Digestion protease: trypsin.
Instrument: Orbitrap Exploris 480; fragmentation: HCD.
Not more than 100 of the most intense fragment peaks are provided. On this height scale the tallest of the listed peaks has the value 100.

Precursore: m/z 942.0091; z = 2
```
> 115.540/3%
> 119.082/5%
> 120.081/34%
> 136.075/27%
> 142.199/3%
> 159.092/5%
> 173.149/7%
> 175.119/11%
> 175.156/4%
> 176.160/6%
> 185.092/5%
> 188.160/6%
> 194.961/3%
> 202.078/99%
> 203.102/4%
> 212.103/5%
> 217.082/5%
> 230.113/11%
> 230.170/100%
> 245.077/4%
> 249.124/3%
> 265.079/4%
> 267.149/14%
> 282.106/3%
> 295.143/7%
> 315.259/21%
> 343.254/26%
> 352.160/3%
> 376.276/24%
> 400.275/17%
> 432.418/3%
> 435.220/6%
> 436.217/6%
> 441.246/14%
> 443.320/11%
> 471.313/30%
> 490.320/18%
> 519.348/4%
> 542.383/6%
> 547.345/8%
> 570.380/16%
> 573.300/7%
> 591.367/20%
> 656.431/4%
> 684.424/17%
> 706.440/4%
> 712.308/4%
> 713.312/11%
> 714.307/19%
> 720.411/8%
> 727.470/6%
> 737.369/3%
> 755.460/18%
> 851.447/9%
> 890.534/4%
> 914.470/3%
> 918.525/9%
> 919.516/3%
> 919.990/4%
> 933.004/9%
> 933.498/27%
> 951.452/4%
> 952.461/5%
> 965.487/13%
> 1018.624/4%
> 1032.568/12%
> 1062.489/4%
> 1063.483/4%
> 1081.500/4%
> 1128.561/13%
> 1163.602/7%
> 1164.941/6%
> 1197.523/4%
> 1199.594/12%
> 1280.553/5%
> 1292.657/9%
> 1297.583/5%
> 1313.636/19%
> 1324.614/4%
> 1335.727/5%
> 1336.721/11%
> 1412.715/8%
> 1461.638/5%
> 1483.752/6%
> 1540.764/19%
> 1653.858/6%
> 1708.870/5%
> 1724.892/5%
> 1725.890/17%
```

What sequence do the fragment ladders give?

The precursor ion (m/z 942.0091, charge 2+) has a neutral mass of 1882.004 Da.

y-ion series, C-terminus onward, starting at 19.018 (water plus a proton):
y1 376.276: +357.258 = K(+229.16)
y2 490.320: +114.044 = N
y3 591.367: +101.047 = T
y4 720.411: +129.044 = E
y5 851.447: +131.036 = M
y6 965.487: +114.040 = N
y7 1128.561: +163.074 = Y
y8 1199.594: +71.033 = A
y9 1313.636: +114.042 = N
y10 1412.715: +99.079 = V
y11 1483.752: +71.037 = A
y12 1540.764: +57.012 = G
MH+ exceeds the last y ion by 342.25, corresponding to L/I with the terminal +229.16

b ladder from the N-terminus, baseline proton = 1.007:
b1 343.254: +342.247 = L/I with the terminal +229.16
b2 400.275: +57.021 = G
b3 471.313: +71.038 = A
b4 570.380: +99.067 = V
b5 684.424: +114.044 = N
b6 755.460: +71.036 = A
b7 918.525: +163.065 = Y
b8 1032.568: +114.043 = N
b9 1163.602: +131.034 = M
b10 1292.657: +129.055 = E
Step from the last b ion to MH+ less water: 572.34 = an unassigned stretch

Matched peptide: [+229.1629]-IGAVNAYNMETNK[+229.1629]. Calculated mass: 1882.002 Da. Caveat: nothing in these steps tells L from I.

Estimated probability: 99%
Labelled peaks:
- Y immonium, 136.075
- whole tag, 230.170
- a(1), 315.259
- b(1), 343.254
- y(1), 376.276
- b(2), 400.275
- a(3), 443.320
- b(3), 471.313
- y(2), 490.320
- a(4), 542.383
- b(4), 570.380
- y(3), 591.367
- a(5), 656.431
- b(5), 684.424
- y(4), 720.411
- a(6), 727.470
- b(6), 755.460
- y(5), 851.447
- a(7), 890.534
- b(7), 918.525
- precursor-H2O^2+, 933.004
- precursor-NH3^2+, 933.498
- y(6), 965.487
- b(8), 1032.568
- y(7), 1128.561
- b(9), 1163.602
- y(8), 1199.594
- b(10), 1292.657
- y(9), 1313.636
- y(10), 1412.715
- y(11), 1483.752
- y(12), 1540.764